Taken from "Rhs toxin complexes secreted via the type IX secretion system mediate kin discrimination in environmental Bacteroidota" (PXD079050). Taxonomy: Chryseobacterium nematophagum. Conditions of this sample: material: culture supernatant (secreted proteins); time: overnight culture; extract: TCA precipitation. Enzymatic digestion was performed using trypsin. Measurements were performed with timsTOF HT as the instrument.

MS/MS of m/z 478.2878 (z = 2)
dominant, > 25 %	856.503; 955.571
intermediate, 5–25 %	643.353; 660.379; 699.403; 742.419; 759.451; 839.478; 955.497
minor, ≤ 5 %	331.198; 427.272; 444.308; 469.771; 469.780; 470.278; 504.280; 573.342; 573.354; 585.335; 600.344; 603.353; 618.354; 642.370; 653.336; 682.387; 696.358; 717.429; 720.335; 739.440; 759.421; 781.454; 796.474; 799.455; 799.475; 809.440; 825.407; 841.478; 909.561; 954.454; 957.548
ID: VPVSELRR
Chance of being right: 99%
Modifications: none; Error: -0.0 ppm; Cleavages seen: 6 of 7; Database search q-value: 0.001; Measured neutral mass: 954.561 Da
Matched peaks:
444.31 → y3
573.34 → y4
660.38 → y5
759.45 → y6
856.50 → y7
781.45 → b7
427.27 → y3-NH3
642.37 → y5-H2O
643.35 → y5-NH3
742.42 → y6-NH3
839.48 → y7-NH3
469.77 → parent-NH3++
955.57 → parent
682.39 → internal-PVSELR